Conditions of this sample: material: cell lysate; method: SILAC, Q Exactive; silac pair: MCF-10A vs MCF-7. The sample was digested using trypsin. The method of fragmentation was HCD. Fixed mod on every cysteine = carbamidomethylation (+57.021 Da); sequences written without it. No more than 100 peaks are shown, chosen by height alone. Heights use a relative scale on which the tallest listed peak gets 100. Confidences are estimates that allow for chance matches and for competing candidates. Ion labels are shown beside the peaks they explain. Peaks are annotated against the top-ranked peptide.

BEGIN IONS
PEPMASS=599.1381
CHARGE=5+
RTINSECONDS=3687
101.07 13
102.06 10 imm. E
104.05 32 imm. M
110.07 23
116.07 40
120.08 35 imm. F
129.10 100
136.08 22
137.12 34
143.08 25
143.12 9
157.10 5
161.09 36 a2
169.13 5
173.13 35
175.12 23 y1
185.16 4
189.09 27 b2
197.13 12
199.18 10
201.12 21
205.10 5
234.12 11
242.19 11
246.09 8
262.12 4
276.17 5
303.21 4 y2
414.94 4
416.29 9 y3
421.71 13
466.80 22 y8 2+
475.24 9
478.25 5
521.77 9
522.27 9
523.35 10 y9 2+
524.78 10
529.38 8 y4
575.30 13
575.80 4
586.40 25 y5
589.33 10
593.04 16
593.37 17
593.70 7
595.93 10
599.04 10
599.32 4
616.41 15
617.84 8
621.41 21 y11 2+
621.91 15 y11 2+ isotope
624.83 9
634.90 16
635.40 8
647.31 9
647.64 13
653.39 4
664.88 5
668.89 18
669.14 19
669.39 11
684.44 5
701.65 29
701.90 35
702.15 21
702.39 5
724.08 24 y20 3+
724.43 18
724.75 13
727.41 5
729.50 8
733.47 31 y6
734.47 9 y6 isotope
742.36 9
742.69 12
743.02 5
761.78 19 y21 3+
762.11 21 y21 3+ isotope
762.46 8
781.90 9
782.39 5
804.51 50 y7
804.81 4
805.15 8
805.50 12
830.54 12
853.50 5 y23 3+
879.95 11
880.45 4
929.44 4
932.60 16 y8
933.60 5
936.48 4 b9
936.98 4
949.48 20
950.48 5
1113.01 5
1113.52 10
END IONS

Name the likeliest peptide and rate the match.
STMNFKIGGVTERMPTPVIKAFGILKR
ID confidence: 99%

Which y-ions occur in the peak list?
y1, y2, y3, y4, y5, y6, y7, y8, y9, y11, y20, y21 and y23.

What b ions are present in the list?
b2 and b9.

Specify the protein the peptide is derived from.
Fumarate hydratase, mitochondrial (FH, P07954), residues 75 to 101.

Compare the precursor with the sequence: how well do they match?
Against the calculated m/z of 599.1385, the error is -0.7 ppm.